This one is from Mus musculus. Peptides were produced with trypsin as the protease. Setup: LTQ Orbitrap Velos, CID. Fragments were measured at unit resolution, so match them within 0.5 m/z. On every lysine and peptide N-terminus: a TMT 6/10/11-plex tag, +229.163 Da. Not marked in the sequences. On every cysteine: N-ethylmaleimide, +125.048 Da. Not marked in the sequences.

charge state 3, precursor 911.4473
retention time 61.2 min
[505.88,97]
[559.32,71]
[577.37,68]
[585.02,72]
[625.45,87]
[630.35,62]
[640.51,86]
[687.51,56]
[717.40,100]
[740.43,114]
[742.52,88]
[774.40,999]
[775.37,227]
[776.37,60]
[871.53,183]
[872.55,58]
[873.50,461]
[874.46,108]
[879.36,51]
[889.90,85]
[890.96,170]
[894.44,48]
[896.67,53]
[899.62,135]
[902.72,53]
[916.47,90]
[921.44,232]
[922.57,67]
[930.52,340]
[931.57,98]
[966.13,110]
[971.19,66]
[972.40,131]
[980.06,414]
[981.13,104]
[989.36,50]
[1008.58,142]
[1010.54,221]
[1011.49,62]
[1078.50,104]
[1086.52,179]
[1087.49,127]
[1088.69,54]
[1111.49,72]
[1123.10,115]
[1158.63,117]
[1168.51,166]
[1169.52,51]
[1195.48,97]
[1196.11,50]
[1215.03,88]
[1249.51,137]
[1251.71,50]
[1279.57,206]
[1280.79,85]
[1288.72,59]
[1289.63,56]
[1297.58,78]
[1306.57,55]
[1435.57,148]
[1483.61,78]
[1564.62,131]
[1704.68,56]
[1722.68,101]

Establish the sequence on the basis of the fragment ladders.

With a charge of 3+, the precursor at m/z 911.4473 amounts to 2731.320 Da as a neutral molecule.

y ions read from the C-terminal end; the starting point is water plus a proton (19.018):
y? 630.35: +611.33 = a stretch that the mass alone does not identify
y? 717.40: +87.05 = S
y? 774.40: +57.00 = G
y? 873.50: +99.10 = V
y? 1010.54: +137.04 = H
y? 1111.49: +100.95 = T
y? 1168.51: +57.02 = G
y? 1297.58: +129.07 = E
y? 1483.61: +186.03 = a gap consistent with W, or A + D, or E + G, or S + V
The whole peptide (MH+) lies 1248.72 above the last y ion, matching a stretch that the mass alone does not identify

Beginning at a proton (1.007), read the b ions from the N-terminus:
b? 577.37: +576.36 = a stretch that the mass alone does not identify
b? 740.43: +163.06 = Y
b? 871.53: +131.10 = M
b? 972.40: +100.87 = T
b? 1086.52: +114.12 = N
b? 1249.51: +162.99 = Y
b? 1306.57: +57.06 = G
b? 1435.57: +129.00 = E
b? 1564.62: +129.05 = E
b? 1722.68: +158.06 = a gap consistent with A + S, or G + T

From these steps alone: <gap 576.36>YMTNYGEEGTHVGS<gap 611.33>.

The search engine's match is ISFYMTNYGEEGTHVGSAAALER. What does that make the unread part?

Gap 576.36 -> [+229.1629]-ISF (576.347)
Gap 611.33 -> AAALER (611.339)
Peptide mass: 2731.311 Da (calculated).

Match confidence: near certain
Ion assignments:
y6 630.35
y7 717.40
y8 774.40
y9 873.50
y10 1010.54
y10++ 505.88
y11 1111.49
y12 1168.51
y12++ 585.02
y13 1297.58
y15 1483.61
y15++ 742.52
y22++ 1195.48
b3 577.37
b4 740.43
b5 871.53
b6 972.40
b7 1086.52
b8 1249.51
b8++ 625.45
b9 1306.57
b10 1435.57
b11 1564.62
b13 1722.68
b14++ 930.52
b15++ 980.06
b16++ 1008.58
b19++ 1123.10
b20++ 1158.63
b21++ 1215.03
y13-H2O++ 640.51
b9-H2O 1288.72
b13-H2O 1704.68
b14-H2O++ 921.44
y20++ or b18-H2O++ 1078.50
b22++ or y13-H2O 1279.57
y8 M+1 775.37
b5 M+1 872.55
y9 M+1 874.46
y10 M+1 1011.49
y12 M+1 1169.52